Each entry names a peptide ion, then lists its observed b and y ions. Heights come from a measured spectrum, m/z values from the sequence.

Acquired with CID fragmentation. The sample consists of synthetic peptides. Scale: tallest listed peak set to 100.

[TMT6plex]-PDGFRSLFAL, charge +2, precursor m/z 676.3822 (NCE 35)
401.724 (15.0) = b5^2
427.250 (5.0) = y7^2
442.250 (96.0) = b2
445.240 (10.0) = b6^2
463.292 (2.0) = y4
499.271 (5.0) = b3
501.782 (9.0) = b7^2
575.316 (25.0) = b8^2
610.835 (35.0) = b9^2
646.340 (9.0) = b4
706.425 (2.0) = y6
802.441 (3.0) = b5
853.493 (3.0) = y7
910.515 (100.0) = y8
1002.557 (4.0) = b7
1025.542 (4.0) = y9
1149.625 (3.0) = b8
1220.662 (1.0) = b9

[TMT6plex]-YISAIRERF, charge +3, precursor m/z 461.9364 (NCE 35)
166.086 (8.5) = y1
304.169 (14.9) = y4^2
322.187 (66.0) = y2
360.711 (8.5) = y5^2
393.234 (48.9) = b1
396.230 (8.5) = y6^2
439.746 (4.3) = y7^2
451.230 (46.8) = y3
467.290 (48.9) = b6^2
496.288 (12.8) = y8^2
506.318 (63.8) = b2
531.811 (59.6) = b7^2
593.350 (53.2) = b3
607.331 (6.4) = y4
609.861 (8.5) = b8^2
664.387 (100.0) = b4
777.471 (12.8) = b5

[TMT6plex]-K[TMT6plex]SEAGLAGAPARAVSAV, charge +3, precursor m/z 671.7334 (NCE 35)
276.155 (1.0) = y3
294.218 (3.0) = b1^2
337.734 (4.0) = b2^2
385.730 (3.0) = y8^2
402.255 (27.0) = b3^2
437.774 (20.0) = b4^2
466.284 (39.0) = b5^2
522.826 (56.0) = b6^2
541.819 (13.0) = y12^2
558.345 (99.0) = b7^2
587.428 (89.0) = b1
602.362 (2.0) = y6
622.374 (100.0) = b9^2
706.419 (4.0) = b11^2
770.452 (59.0) = y8
784.470 (3.0) = b12^2
803.503 (3.0) = b3
841.489 (9.0) = y9
869.522 (20.0) = b14^2
874.540 (2.0) = b4
898.510 (54.0) = y10
913.038 (15.0) = b15^2
931.561 (11.0) = b5
948.557 (11.0) = b16^2
969.548 (37.0) = y11
1044.645 (3.0) = b6
1082.632 (4.0) = y12
1115.682 (2.0) = b7
1139.653 (8.0) = y13
1172.704 (1.0) = b8
1210.690 (7.0) = y14
1243.741 (4.0) = b9
1426.765 (1.0) = y16

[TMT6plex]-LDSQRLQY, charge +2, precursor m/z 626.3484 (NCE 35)
310.140 (1.0) = y2
343.254 (6.0) = b1
415.240 (18.0) = b5^2
423.224 (1.0) = y3
458.281 (40.0) = b2
471.782 (13.0) = b6^2
535.811 (33.0) = b7^2
545.313 (100.0) = b3
579.325 (3.0) = y4
673.372 (5.0) = b4
707.383 (3.0) = y5
794.416 (43.0) = y6
829.473 (3.0) = b5
909.442 (7.0) = y7
942.557 (3.0) = b6
1070.616 (2.0) = b7

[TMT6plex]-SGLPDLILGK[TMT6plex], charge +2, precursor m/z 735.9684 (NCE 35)
317.202 (6.0) = b1
374.224 (25.0) = b2
376.276 (6.0) = y1
433.297 (25.0) = y2
487.308 (52.0) = b3
546.381 (30.0) = y3
659.465 (13.0) = y4
699.387 (61.0) = b5
772.549 (58.0) = y5
812.472 (16.0) = b6
887.576 (3.0) = y6
925.556 (20.0) = b7
984.629 (100.0) = y7
1038.640 (14.0) = b8
1095.661 (4.0) = b9
1097.713 (4.0) = y8
1154.735 (8.0) = y9

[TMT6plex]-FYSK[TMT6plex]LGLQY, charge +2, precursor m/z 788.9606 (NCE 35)
310.140 (1.0) = y2
377.239 (9.0) = b1
492.800 (12.0) = b4^2
540.302 (7.0) = b2
549.342 (18.0) = b5^2
577.852 (31.0) = b6^2
593.329 (1.0) = y5
627.334 (4.0) = b3
634.394 (47.0) = b7^2
698.424 (100.0) = b8^2
950.587 (6.0) = y6
984.592 (6.0) = b4
1037.619 (13.0) = y7
1097.676 (4.0) = b5
1154.697 (5.0) = b6
1200.683 (15.0) = y8
1267.781 (8.0) = b7

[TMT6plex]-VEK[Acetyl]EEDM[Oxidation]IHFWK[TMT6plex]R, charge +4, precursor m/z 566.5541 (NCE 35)
175.119 (2.0) = y1
266.692 (2.0) = y2^2
314.697 (18.0) = b3^2
329.239 (10.0) = b1
334.866 (7.0) = y5^3
359.732 (11.0) = y3^2
372.561 (3.0) = y6^3
379.218 (13.0) = b4^2
421.573 (24.0) = y7^3
433.266 (42.0) = y4^2
443.740 (5.0) = b5^2
458.281 (28.0) = b2
459.915 (38.0) = y8^3
501.253 (3.0) = b6^2
501.795 (70.0) = y5^2
502.929 (33.0) = y9^3
515.920 (1.0) = b10^3
532.377 (2.0) = y2
545.943 (86.0) = y10^3
558.337 (66.0) = y6^2
574.771 (3.0) = b7^2
602.645 (13.0) = y11^3
628.387 (53.0) = b3
631.855 (23.0) = y7^2
689.369 (100.0) = y8^2
697.032 (19.0) = b12^3
699.842 (14.0) = b9^2
753.890 (94.0) = y9^2
757.429 (39.0) = b4
773.376 (5.0) = b10^2
818.411 (35.0) = y10^2
866.416 (1.0) = b11^2
886.472 (10.0) = b5
903.464 (1.0) = y11^2
1001.499 (7.0) = b6
1002.583 (3.0) = y5
1148.534 (2.0) = b7
1261.618 (1.0) = b8
1262.703 (1.0) = y7

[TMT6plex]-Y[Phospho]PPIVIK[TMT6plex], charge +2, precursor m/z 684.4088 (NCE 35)
376.276 (24.0) = y1
399.786 (1.0) = y5^2
448.313 (24.0) = y6^2
473.200 (73.0) = b1
489.360 (19.0) = y2
570.253 (4.0) = b2
588.428 (25.0) = y3
701.512 (2.0) = y4
780.389 (19.0) = b4
798.565 (8.0) = y5
879.458 (15.0) = b5
895.618 (100.0) = y6
992.542 (16.0) = b6

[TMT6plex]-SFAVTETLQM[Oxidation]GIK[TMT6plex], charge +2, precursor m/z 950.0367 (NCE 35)
317.202 (12.1) = b1
376.276 (80.3) = y1
464.271 (34.8) = b2
489.360 (12.1) = y2
535.308 (81.8) = b3
546.381 (59.1) = y3
634.376 (100.0) = b4
693.417 (31.8) = y4
718.405 (1.5) = y11^2
735.424 (40.9) = b5
821.475 (39.4) = y5
864.466 (78.8) = b6
934.559 (25.8) = y6
965.514 (45.5) = b7
1035.607 (48.5) = y7
1078.598 (36.4) = b8
1164.650 (22.7) = y8
1206.657 (56.1) = b9
1265.697 (80.3) = y9
1353.692 (24.2) = b10
1364.766 (30.3) = y10
1410.714 (13.6) = b11
1435.803 (18.2) = y11
1523.798 (59.1) = b12
1582.871 (9.1) = y12

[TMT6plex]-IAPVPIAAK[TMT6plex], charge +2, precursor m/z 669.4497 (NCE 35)
316.221 (3.0) = y4^2
343.254 (54.0) = b1
364.747 (6.0) = y5^2
376.276 (16.0) = y1
414.291 (70.0) = b2
447.313 (14.0) = y2
498.326 (4.0) = y8^2
511.344 (8.0) = b3
518.350 (24.0) = y3
610.413 (48.0) = b4
631.434 (3.0) = y4
728.487 (88.0) = y5
820.549 (8.0) = b6
827.555 (5.0) = y6
891.586 (7.0) = b7
924.608 (100.0) = y7
962.624 (6.0) = b8
995.645 (50.0) = y8